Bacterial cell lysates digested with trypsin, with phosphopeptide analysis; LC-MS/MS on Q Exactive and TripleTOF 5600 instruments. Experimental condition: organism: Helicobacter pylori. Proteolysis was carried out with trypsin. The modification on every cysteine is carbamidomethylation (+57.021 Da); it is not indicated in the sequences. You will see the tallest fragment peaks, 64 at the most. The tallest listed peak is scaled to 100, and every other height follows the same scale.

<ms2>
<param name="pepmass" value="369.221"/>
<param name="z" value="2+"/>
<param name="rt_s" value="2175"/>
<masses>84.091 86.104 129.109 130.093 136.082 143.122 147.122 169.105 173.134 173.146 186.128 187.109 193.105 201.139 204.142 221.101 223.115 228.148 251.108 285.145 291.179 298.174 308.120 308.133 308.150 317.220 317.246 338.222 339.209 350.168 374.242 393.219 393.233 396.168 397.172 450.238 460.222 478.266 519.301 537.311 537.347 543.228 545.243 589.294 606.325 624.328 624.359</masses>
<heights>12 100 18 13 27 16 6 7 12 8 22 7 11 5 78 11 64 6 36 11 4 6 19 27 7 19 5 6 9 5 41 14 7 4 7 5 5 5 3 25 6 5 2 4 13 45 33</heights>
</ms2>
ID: ISYGIGK (prob. 50%); ISYGLGK (prob. 50%)
Measured neutral mass: 736.427 Da
Explained peaks for the leading candidate: 187.109 -> y2-NH3, 317.220 -> y3, 374.242 -> y4, 537.311 -> y5, 606.325 -> y6-H2O, 624.328 -> y6